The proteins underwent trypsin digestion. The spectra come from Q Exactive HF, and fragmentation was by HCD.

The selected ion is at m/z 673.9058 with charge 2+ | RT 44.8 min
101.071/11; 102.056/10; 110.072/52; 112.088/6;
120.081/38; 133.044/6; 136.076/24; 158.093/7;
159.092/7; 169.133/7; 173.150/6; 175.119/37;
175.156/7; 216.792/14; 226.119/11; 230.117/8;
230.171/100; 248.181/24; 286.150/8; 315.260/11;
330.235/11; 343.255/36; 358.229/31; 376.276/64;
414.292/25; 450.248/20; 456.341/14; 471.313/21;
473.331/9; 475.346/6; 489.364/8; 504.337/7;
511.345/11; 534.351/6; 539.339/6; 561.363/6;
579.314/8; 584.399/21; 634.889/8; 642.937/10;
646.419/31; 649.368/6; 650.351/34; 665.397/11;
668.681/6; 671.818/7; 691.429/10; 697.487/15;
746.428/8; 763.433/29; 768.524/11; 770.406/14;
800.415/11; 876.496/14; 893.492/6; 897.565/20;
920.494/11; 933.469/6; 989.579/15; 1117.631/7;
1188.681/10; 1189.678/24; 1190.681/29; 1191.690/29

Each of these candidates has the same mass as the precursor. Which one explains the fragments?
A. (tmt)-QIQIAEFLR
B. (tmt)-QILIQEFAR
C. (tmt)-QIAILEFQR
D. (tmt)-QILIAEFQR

Answer: D, (tmt)-QILIAEFQR.

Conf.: high
Ion assignments: {"imm Q": 101.071, "imm E": 102.056, "imm R-NH3": 112.088, "imm F": 120.081, "y1-NH3+": 158.093, "y1+": 175.119, "cleaved tag": 230.171, "y2-NH3+": 286.150, "a1+": 330.235, "b1+": 358.229, "y3+": 450.248, "b2+": 471.313, "b3+": 584.399, "precursor-NH3++": 665.397, "b4+": 697.487, "b5+": 768.524, "y7+": 876.496, "b6+": 897.565, "y8+": 989.579}